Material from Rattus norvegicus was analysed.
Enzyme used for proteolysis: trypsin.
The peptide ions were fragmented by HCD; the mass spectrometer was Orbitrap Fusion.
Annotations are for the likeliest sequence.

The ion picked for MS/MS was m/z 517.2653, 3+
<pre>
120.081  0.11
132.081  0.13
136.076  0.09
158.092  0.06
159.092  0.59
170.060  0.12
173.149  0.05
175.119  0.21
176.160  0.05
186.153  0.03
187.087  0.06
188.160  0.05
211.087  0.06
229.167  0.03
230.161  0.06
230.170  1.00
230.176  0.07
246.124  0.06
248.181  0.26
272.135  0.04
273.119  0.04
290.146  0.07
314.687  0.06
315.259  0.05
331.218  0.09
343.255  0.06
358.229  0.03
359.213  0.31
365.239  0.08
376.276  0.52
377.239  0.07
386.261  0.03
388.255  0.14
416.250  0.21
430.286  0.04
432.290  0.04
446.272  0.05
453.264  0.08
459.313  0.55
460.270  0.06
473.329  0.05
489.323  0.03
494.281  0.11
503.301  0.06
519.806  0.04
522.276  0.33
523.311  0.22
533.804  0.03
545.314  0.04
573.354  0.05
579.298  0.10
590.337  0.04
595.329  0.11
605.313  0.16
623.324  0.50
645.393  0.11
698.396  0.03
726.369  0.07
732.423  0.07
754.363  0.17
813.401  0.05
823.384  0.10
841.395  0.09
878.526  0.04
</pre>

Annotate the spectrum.
y1 +K(+229.16) at 376.276, y2 +M(+15.99) at 523.311, b1 +(+229.16)-E at 359.213, b2 +Y at 522.276, b3 +T at 623.324, b4 +M at 754.363, b5 +S at 841.395, y2-CH4SO at 459.313, y3-CH4SO at 645.393, y4-CH4SO at 732.423, b3-H2O at 605.313, b5-H2O at 823.384, a1 at 331.218, a2 at 494.281, a3 at 595.329, a4 at 726.369, a5 at 813.401, Y immonium at 136.076, W immonium at 159.092, tag ion at 230.170

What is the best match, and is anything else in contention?
1. (+229.16)-EYTMSWM(+15.99)K(+229.16) (high)